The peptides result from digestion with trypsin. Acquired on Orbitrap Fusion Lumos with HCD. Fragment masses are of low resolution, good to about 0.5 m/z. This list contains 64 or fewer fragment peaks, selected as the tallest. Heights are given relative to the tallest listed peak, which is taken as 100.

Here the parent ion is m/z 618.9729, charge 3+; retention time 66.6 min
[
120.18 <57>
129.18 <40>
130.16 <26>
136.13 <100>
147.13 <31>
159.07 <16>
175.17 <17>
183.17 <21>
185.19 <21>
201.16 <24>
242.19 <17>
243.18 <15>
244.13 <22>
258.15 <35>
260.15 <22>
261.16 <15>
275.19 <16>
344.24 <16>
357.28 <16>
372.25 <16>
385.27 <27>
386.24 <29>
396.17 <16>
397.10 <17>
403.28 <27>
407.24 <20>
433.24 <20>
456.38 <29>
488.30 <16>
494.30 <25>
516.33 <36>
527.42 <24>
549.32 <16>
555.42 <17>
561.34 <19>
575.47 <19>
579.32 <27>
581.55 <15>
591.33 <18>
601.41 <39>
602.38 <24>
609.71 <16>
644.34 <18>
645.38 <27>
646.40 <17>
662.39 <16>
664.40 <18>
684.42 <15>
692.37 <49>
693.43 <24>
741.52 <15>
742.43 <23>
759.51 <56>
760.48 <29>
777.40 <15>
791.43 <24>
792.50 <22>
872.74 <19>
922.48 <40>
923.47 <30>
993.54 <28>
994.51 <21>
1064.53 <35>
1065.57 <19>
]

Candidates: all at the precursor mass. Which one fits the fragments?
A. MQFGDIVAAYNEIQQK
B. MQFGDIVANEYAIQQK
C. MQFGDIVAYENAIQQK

Which one? A, MQFGDIVAAYNEIQQK.

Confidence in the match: 99%
Ions assigned:
120.18: immonium F
129.18: y_1-H2O
136.13: immonium Y
147.13: y_1
258.15: y_2-NH3
260.15: b_2
275.19: y_2
385.27: y_3-H2O
386.24: y_3-NH3
403.28: y_3
407.24: b_3
516.33: y_4
579.32: b_5
645.38: y_5
692.37: b_6
693.43: b_6 isotope
742.43: y_6-NH3
759.51: y_6
760.48: y_6 isotope
791.43: b_7
922.48: y_7
923.47: y_7 isotope
993.54: y_8
994.51: y_8 isotope
1064.53: y_9
1065.57: y_9 isotope